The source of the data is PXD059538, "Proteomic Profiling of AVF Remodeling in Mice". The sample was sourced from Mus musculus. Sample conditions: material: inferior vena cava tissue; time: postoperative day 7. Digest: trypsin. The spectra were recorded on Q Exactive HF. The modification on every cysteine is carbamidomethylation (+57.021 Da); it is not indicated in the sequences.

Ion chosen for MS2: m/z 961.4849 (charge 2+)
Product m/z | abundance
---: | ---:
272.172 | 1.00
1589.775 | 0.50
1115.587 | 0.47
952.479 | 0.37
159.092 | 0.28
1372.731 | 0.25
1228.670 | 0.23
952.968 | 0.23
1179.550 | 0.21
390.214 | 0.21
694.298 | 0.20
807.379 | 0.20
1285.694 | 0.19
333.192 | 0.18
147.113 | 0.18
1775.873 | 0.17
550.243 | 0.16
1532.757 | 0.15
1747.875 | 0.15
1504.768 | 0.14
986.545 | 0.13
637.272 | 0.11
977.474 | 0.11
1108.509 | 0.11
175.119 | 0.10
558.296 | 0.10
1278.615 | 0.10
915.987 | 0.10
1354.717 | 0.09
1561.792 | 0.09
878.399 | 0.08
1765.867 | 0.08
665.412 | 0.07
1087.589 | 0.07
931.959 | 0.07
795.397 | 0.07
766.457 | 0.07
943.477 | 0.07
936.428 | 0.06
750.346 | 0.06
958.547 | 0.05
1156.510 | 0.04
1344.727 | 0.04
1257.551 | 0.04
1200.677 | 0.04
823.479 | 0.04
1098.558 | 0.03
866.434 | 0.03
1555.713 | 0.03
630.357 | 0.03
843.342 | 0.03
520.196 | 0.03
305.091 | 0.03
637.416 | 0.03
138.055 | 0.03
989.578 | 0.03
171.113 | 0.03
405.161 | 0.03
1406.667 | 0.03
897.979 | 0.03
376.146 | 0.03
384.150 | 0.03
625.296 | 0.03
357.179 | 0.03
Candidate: RPLGQLTGYELGSCGWK [99%]
Monoisotopic mass: 1920.9516 Da
Precursor mass error: +1.9 ppm
Matched intensity: 67%
Bonds covered: 13 of 16
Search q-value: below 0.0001
Taxon: Mus musculus
Matched peaks:
1589.775 → b15
1115.587 → b10
952.479 → parent-H2O^2
159.092 → imm. W
1372.731 → b13
1228.670 → b11
952.968 → parent-NH3^2
390.214 → y3
694.298 → y6
807.379 → y7
1285.694 → b12
333.192 → y2
147.113 → y1
1775.873 → b16
550.243 → y4
1532.757 → b14
1504.768 → a14
986.545 → b9
637.272 → y5
558.296 → b10^2
1354.717 → b13-H2O
1765.867 → y16
665.412 → b6
1087.589 → a10
795.397 → b15^2
766.457 → b7
936.428 → y8
958.547 → a9
1156.510 → y10
1344.727 → a13
1257.551 → y11
1200.677 → a11
823.479 → b8
1098.558 → b10-NH3
1555.713 → y14
305.091 → int GSC
637.416 → a6
171.113 → int LG